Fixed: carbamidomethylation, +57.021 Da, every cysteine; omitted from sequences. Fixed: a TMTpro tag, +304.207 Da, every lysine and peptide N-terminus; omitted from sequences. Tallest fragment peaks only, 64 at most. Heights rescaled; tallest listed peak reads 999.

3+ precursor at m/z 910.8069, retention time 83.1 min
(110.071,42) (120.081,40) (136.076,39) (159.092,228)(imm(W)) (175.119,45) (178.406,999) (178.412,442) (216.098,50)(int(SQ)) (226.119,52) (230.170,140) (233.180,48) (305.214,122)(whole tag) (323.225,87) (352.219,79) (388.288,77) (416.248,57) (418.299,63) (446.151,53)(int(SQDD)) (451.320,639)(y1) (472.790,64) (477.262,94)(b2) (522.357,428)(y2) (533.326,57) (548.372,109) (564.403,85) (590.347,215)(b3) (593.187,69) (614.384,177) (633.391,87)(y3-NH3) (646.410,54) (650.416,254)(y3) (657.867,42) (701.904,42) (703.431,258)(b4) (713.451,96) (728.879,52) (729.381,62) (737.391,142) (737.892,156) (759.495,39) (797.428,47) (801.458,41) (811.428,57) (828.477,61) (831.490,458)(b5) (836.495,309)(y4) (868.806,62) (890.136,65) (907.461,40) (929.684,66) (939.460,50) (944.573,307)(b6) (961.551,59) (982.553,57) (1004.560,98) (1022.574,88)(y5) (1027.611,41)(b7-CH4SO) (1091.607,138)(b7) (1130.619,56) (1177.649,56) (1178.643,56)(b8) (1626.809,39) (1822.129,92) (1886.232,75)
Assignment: GDILQIM(ox)SQDDATWWQAK
Estimated confidence: almost certain
Mods: oxidation on M7; Molecular formula: C109[13C]14H190N26[15N]4O37S; Explained intensity: 46%; Backbone bonds with an ion: 12 of 17; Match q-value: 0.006; Protein match: MAGUK p55 subfamily member 7 (MPP7, Q5T2T1); Protein positions: 259-276; Taxon: Homo sapiens; Residues the ladder does not order: G1-D2, Q9-T13

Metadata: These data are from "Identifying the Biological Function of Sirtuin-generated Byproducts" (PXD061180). Taxon: Homo sapiens. Sample details: strain: HCT116; material: cell lysate; extract: soluble fraction after 48-58 °C heat gradient; multiplexed treatments: water control, O-acetyl-ADP-ribose, ADP-ribose, nicotinamide, NAD, AMP (1 mM each). Digestion: trypsin. The measurements used Orbitrap Fusion Lumos as the mass spectrometer and HCD for fragmentation.